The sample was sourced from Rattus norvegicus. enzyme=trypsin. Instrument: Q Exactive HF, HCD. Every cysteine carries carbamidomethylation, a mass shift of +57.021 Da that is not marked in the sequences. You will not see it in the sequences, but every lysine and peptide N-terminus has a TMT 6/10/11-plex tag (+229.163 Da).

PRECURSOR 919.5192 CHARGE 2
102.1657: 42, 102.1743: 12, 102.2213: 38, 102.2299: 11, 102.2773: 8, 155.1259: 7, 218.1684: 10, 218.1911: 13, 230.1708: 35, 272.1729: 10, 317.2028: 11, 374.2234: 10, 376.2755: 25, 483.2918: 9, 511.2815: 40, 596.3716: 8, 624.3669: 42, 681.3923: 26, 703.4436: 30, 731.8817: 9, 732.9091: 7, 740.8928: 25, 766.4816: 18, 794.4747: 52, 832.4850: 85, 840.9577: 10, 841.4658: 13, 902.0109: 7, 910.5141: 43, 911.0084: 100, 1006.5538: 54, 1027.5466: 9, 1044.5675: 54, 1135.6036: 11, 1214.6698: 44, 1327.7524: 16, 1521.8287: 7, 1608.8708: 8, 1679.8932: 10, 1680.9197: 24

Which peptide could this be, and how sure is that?
  SGHLGLPDEGNRK (99%)

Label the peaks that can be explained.
whole tag at 230.1708, b1 at 317.2028, b2 at 374.2234, y1 at 376.2755, a3 at 483.2918, b3 at 511.2815, a4 at 596.3716, b4 at 624.3669, b5 at 681.3923, y4 at 703.4436, b12(2+) at 731.8817, y11(2+) at 732.9091, a6 at 766.4816, b6 at 794.4747, y5 at 832.4850, prec-18(2+) at 910.5141, prec-17(2+) at 911.0084, b8 at 1006.5538, y7-17 at 1027.5466, y7 at 1044.5675, b9 at 1135.6036, y9 at 1214.6698, y10 at 1327.7524, y12 at 1521.8287

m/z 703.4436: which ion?
m/z 703.4436: y4, the last 4 residues (GNRK), charge 1+.

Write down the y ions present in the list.
y1, y4, y5, y7, y9, y10, y11 and y12.